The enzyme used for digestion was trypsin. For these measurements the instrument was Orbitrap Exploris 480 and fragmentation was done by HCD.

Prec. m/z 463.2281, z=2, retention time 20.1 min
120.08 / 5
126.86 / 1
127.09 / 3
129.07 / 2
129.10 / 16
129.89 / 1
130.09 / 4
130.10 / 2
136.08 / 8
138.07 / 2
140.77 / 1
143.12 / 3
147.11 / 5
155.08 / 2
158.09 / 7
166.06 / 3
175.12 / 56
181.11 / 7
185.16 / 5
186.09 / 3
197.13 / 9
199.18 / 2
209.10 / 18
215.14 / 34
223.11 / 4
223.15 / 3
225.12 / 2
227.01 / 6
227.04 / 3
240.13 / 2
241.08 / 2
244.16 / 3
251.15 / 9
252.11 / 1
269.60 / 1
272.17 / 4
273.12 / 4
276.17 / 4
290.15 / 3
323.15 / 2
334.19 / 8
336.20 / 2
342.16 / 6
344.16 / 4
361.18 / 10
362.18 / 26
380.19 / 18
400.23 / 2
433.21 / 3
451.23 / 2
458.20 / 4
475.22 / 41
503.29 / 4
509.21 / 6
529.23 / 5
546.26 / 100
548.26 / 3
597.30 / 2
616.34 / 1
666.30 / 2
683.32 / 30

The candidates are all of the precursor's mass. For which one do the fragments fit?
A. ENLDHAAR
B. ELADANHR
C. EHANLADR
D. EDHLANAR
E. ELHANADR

Option E: ELHANADR. The counts of b and y ions that match are 1 for A, 3 for B, 3 for C, 1 for D and 9 for E.

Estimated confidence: firm, 99%
Fragment annotation:
546.26 → y5
175.12 → y1
475.22 → y4
215.14 → a2
683.32 → y6
362.18 → b3-H2O
209.10 → internal HA
380.19 → b3
361.18 → y3
251.15 → internal LH
181.11 → internal HA-CO
158.09 → y1-NH3
342.16 → y6++
529.23 → y5-NH3
458.20 → y4-NH3
273.12 → y2-NH3
433.21 → b4-H2O
290.15 → y2
186.09 → internal AN
223.15 → internal LH-CO
451.23 → b4
666.30 → y6-NH3
225.12 → b2-H2O
323.15 → internal HAN